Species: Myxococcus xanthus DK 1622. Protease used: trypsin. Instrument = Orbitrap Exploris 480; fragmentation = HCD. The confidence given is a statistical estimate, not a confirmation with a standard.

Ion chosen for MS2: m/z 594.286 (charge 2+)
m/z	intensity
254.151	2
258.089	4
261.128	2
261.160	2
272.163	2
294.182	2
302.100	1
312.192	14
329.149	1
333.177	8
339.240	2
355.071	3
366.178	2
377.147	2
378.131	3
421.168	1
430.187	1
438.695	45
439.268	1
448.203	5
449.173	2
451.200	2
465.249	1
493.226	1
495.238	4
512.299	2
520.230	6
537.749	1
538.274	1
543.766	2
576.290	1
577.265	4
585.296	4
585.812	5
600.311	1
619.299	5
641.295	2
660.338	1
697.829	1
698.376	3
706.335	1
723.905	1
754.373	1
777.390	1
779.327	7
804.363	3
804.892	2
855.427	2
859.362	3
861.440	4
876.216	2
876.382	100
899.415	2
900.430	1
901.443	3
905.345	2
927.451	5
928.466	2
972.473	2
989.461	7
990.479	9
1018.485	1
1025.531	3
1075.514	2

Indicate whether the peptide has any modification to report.
Yes, list carbamidomethylation on C5 and carbamidomethylation on C8.

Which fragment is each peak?
y4+ = 520.23, y5+ = 619.30, y6+ = 779.33, y7+ = 876.38, y7++ = 438.70, y8+ = 989.46, y8++ = 495.24, y9++ = 543.77, b3+ = 312.19, b8+ = 899.42, y7-NH3+ = 859.36, b3-H2O+ = 294.18, internal PC[Carbamidomethyl] = 258.09

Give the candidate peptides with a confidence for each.
TPIPC[Carbamidomethyl]VAC[Carbamidomethyl]NR [high]

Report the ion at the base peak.
You are looking at y7+ at m/z 876.382, which corresponds to the last 7 residues (PCVACNR), charge 1+.

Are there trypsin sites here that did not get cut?
The peptide contains none.

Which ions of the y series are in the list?
y4, y5, y6, y7, y8 and y9.

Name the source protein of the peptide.
tRNA-specific 2-thiouridylase MnmA (mnmA, Q1D6N0), residues 92 to 101.